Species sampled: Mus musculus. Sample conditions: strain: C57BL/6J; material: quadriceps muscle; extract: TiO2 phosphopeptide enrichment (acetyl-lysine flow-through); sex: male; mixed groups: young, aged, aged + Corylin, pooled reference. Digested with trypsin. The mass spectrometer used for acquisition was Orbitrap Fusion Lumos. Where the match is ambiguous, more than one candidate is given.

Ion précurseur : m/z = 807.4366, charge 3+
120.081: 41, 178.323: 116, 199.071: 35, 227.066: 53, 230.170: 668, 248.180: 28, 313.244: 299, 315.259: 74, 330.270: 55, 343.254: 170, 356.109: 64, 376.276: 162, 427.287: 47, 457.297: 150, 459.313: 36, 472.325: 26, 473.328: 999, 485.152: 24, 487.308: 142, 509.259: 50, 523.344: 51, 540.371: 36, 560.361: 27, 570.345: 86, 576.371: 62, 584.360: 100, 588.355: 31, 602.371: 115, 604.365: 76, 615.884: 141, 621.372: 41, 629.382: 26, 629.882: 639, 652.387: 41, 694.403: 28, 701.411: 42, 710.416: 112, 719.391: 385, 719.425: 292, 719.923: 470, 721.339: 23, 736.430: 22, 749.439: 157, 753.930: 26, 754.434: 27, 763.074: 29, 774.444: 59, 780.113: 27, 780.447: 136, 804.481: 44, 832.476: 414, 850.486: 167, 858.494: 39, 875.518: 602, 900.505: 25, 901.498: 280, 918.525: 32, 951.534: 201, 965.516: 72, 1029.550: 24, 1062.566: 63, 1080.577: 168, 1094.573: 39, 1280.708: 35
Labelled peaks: 376.276 y1 +K(+229.16), 473.328 y2 +P, 602.371 y3 +E, 749.439 y4 +F, 850.486 y5 +T, 951.534 y6 +T, 1080.577 y7 +E, 719.425 y8++ +K(+229.16), 343.254 b1 +(+229.16)-L, 457.297 b2 +N, 604.365 b3 +F, 719.391 b4 +D, 832.476 b5 +L, 584.360 y3-H2O, 1062.566 y7-H2O, 710.416 y8-H2O++, 315.259 a1, 576.371 a3, 804.481 a5, 459.313 internal K(+229.16)E-CO, 487.308 internal K(+229.16)E, 509.259 internal C(+47.98)K(+229.16), 570.345 internal K(+229.16)ET-H2O, 588.355 internal K(+229.16)ET, 120.081 immonium F, 230.170 cleaved tag, 719.923 y8++ iso1
Likeliest peptide: (+229.16)-LNFDLC(+47.98)K(+229.16)ETTFEPK(+229.16)
ID confidence: 90%
Modifications: a TMT 6/10/11-plex tag on the N-terminus, trioxidation on C6, a TMT 6/10/11-plex tag on K7 and a TMT 6/10/11-plex tag on K14 | Explained intensity: 62% | Bond coverage: 13 of 13 | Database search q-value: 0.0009 | Protein's organism: Mus musculus | Measured neutral mass: 2419.288 Da | Order taken from the database: none